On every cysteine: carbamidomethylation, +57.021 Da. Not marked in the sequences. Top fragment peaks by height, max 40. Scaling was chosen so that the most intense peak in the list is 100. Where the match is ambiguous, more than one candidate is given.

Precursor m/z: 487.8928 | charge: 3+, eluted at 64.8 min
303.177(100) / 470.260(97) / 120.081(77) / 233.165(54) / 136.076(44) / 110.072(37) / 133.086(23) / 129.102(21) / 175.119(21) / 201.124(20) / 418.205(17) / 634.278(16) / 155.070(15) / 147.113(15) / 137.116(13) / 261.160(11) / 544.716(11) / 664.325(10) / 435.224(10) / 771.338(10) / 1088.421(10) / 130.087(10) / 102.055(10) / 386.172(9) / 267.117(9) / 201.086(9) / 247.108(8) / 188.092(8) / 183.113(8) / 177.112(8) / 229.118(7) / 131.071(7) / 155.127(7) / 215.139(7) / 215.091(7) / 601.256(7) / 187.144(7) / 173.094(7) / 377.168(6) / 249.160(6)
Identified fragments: imm H at 110.072, imm F at 120.081, y1 at 175.119, internal ID-CO at 201.124, internal ID at 229.118, a2 at 233.165, b2 at 261.160, y4++ at 267.117, y2 at 303.177, y6-H2O++ at 377.168, y6++ at 386.172, y3 at 418.205, y9++ at 544.716, y10++ at 601.256, y5 at 634.278, y6 at 771.338, y9 at 1088.421
Top candidate: IFIDSDHTDN(deam)QR
Posterior probability: 95%
Mods: deamidation on N10
Chemical formula: C61H92N18O24
Species: Homo sapiens
Order not fixed by the main ion series: I1-F2, D4-D6

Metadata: Sample species: Homo sapiens. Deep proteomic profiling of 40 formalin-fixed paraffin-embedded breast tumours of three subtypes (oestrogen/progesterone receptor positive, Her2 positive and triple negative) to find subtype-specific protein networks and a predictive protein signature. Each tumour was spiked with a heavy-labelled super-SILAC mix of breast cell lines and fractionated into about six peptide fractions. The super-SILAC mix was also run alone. The sample: material: breast tumour tissue (FFPE) spiked with super-SILAC mix. Ion dissociation was performed by HCD.